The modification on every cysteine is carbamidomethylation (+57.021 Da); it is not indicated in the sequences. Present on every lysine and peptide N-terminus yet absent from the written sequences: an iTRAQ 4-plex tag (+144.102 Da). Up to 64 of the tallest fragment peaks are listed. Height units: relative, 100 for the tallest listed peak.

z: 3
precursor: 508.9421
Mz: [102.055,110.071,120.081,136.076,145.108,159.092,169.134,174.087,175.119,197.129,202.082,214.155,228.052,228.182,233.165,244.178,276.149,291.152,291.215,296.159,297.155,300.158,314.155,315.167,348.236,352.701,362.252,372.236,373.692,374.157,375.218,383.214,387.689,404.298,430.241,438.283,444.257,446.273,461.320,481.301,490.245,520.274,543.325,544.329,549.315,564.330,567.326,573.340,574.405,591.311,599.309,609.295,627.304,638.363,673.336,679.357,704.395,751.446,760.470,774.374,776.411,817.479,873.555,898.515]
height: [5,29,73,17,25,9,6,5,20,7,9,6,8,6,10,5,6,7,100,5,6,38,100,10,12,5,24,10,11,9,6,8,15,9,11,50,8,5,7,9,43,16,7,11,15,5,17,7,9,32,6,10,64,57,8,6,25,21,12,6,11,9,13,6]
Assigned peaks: y1 +K (291.215) | y2 +F (438.283) | y3 +E (567.326) | y4 +A (638.363) | y5 +I (751.446) | y6 +F (898.515) | b1 +M (276.149) | b2 +V (375.218) | b3 +N(+0.98) (490.245) | b4 +H (627.304) | b4(2+) (314.155) | b5 +F (774.374) | b5(2+) (387.689) | y3-H2O (549.315) | b4-H2O (609.295) | a4 (599.309) | E immonium (102.055) | H immonium (110.071) | F immonium (120.081) | intact tag (145.108)
Putative IDs:
  MVN(+0.98)HFIAEFK	confident, 99%
Mods: deamidation on N3 | Elemental formula: C66[13C]6H109N15[15N]2O17S | Calculated monoisotopic mass: 1523.8050 Da | Error: -0.4 ppm | Share of listed intensity explained: 58% | Backbone bonds with an ion: 9 of 9 | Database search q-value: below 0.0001 | Precursor neutral mass: 1523.804 Da | Residues whose order the peaks leave open: none

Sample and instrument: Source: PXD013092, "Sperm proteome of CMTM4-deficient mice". organism=Mus musculus. Experimental condition: material: sperm; itraq mix: Cmtm4 knockout and wild type. Peptides were produced with trypsin as the protease. Which instrument? Q Exactive.